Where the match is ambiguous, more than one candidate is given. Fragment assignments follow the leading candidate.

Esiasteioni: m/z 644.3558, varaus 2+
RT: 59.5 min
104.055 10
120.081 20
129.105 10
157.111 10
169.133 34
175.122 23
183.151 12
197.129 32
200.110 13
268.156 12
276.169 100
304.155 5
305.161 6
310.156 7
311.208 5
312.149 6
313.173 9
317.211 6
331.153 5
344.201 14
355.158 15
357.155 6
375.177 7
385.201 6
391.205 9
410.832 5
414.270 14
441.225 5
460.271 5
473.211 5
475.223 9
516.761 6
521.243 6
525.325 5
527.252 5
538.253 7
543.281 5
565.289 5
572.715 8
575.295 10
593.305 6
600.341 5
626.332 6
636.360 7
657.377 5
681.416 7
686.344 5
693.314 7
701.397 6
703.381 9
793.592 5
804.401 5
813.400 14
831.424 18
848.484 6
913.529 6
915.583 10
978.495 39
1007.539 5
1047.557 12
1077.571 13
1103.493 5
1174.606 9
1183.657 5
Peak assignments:
y1 +R: 175.122
y2 +T: 276.169
y6: 703.381
y7 +Q: 831.424
y8 +F: 978.495
y9 +V: 1077.571
y10 +P: 1174.606
y6-17: 686.344
a2: 183.151
int. PVF: 344.201
imm(F): 120.081
Possible identities:
* IPVFQQAIDTR 99%
Modified residues: none
Formula: C58H94N16O17
Calculated mass: 1286.6983 Da
Precursor mass error: -1.0 ppm
Explained intensity: 38%
Backbone bonds with an ion: 7 of 10
From protein: Glutamate--cysteine ligase (Cgl0186, Q8NTW6)
Species: Corynebacterium glutamicum

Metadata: Species of origin: Corynebacterium glutamicum ATCC 13032. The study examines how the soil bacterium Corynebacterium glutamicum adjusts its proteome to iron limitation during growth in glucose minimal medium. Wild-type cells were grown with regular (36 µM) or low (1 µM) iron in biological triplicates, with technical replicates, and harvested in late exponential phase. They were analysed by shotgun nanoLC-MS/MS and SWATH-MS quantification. Sample details: strain: ATCC 13032; genotype: wild type; material: cells; medium: glucose minimal medium; time: late exponential phase; treatment: regular iron; dose: 36 µM iron. Digest: trypsin. MS used: TripleTOF 6600.